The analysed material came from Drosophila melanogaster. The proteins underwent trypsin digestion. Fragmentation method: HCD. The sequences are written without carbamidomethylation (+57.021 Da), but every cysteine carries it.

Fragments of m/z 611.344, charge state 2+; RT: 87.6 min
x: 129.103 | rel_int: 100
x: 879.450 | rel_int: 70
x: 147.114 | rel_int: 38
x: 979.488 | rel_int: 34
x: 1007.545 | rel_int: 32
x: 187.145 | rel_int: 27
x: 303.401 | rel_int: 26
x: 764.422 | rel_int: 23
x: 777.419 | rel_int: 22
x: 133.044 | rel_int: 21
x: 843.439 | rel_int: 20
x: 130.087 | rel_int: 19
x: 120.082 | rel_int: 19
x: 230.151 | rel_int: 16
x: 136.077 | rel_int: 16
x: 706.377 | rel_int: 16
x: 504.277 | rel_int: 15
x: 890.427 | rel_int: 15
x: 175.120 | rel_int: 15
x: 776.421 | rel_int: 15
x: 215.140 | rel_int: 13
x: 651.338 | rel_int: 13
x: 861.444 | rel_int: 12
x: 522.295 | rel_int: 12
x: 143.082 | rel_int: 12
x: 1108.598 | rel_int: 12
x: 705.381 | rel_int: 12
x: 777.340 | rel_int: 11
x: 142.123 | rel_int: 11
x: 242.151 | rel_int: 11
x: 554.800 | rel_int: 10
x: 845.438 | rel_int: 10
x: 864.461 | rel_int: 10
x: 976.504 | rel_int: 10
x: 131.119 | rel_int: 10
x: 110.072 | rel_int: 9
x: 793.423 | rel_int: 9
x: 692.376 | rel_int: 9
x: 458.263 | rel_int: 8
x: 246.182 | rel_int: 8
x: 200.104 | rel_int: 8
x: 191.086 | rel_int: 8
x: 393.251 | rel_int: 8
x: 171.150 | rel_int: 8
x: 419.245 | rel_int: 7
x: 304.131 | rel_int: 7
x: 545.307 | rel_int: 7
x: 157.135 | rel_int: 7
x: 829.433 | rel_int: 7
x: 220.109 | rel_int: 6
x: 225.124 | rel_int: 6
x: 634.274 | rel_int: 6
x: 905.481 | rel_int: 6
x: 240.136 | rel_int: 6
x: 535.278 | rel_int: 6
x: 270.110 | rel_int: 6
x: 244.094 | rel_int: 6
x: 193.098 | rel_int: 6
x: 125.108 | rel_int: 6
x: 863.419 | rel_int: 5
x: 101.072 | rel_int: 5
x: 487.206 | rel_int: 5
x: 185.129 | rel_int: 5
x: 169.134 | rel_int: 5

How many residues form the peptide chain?
Residue count: 10.

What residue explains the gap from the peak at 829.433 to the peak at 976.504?
gap=147.071; residue=phenylalanine (F); residue mass=147.068

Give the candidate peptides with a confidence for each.
LTKDIEEFVK (firm)

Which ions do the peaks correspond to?
F immonium = 120.082; y1-H2O = 129.103; y1-NH3 = 130.087; y1 = 147.114; a2 = 187.145; b2 = 215.140; y2 = 246.182; y3 = 393.251; b4 = 458.263; int(DIEE) = 487.206; y8²⁺ = 504.277; y4 = 522.295; y9²⁺ = 554.800; y5 = 651.338; y6 = 764.422; b7 = 829.433; y7-H2O = 861.444; y7 = 879.450; b8 = 976.504; y8 = 1007.545; y9 = 1108.598

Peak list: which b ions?
b2, b4, b7 and b8.